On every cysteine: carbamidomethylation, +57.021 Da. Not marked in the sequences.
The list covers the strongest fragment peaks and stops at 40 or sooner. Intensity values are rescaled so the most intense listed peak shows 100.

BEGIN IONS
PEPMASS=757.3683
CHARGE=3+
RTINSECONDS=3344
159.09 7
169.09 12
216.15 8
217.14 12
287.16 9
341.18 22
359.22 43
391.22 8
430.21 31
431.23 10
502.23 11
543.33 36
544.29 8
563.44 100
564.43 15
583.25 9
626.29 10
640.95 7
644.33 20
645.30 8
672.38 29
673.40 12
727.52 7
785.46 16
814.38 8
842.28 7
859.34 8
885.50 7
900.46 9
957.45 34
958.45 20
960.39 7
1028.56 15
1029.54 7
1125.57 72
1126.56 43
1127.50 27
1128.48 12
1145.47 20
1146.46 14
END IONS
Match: TDSSGPVSQTGQPAGDLELAPSR
Conf.: very strong, 99%
Could also be: none
Mods: none
Theoretical neutral mass: 2269.0822 Da
Intensity explained: 83%
Taxon: Mus musculus
Residues whose order the peaks leave open: T1-D2, G5-V7, S8-Q9, G11-Q12, P21-R23
Fragment assignments: 563.44 y11++, 1125.57 y11, 359.22 y3, 1126.56 y11 M+1, 543.33 y5, 957.45 y9, 430.21 y4, 672.38 y6, 341.18 y3-H2O, 644.33 b7, 1145.47 b12, 958.45 y9 M+1, 785.46 y7, 1028.56 y10, 1146.46 b12 M+1, 673.40 y6 M+1, 217.14 b2, 626.29 b7-H2O, 431.23 y4 M+1, 900.46 y8, 645.30 b7 M+1, 391.22 b4, 814.38 y16++, 859.34 b9, 544.29 y5 M+1, 960.39 b10, 1029.54 y10 M+1, 842.28 b9-NH3

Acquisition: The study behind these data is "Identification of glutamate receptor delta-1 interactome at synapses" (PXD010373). The sample originates from Mus musculus. Protease used: trypsin. Acquisition: HCD on Orbitrap Fusion Lumos. MS2 resolution: low (0.5 m/z tolerance).